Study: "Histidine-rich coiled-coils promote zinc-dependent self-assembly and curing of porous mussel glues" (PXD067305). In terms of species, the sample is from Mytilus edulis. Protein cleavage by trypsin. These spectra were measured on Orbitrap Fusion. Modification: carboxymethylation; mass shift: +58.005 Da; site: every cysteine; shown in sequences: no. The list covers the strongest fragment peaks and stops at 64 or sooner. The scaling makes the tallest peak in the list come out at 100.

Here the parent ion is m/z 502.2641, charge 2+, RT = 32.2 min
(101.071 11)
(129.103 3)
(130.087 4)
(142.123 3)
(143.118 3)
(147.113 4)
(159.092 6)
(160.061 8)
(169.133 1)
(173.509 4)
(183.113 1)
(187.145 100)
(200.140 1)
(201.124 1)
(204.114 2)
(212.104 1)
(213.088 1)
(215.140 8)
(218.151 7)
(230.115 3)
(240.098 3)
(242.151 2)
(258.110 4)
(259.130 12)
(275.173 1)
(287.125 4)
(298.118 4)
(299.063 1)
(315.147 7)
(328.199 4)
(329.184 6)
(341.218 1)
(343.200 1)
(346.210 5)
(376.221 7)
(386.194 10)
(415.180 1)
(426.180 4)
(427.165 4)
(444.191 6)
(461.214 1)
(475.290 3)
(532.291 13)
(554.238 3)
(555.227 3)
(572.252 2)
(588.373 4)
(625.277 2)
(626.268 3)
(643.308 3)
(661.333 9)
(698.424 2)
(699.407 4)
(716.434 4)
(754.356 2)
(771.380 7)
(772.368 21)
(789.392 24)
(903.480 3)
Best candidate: TIQEWQAK
Estimated confidence: 0.99
Alternatives: none
Mods: none | Error: +0.2 ppm | Share of listed intensity explained: 74% | Bonds covered: 6 of 7 | Protein: MYH6_7 (MEDL_36678, A0A8S3SV11) | Location: 1492-1499
Annotated peaks: 147.113 y1 | 218.151 y2 | 346.210 y3 | 532.291 y4 | 661.333 y5 | 789.392 y6 | 215.140 b2 | 343.200 b3 | 129.103 y1-H2O | 130.087 y1-NH3 | 200.140 y2-H2O | 201.124 y2-NH3 | 328.199 y3-H2O | 329.184 y3-NH3 | 771.380 y6-H2O | 772.368 y6-NH3 | 386.194 y6-H2O++ | 187.145 a2 | 230.115 int QE-CO | 240.098 int QE-H2O | 242.151 int IQ | 258.110 int QE | 315.147 int WQ | 426.180 int QEW-H2O | 444.191 int QEW | 572.252 int QEWQ | 101.071 imm(Q) | 159.092 imm(W)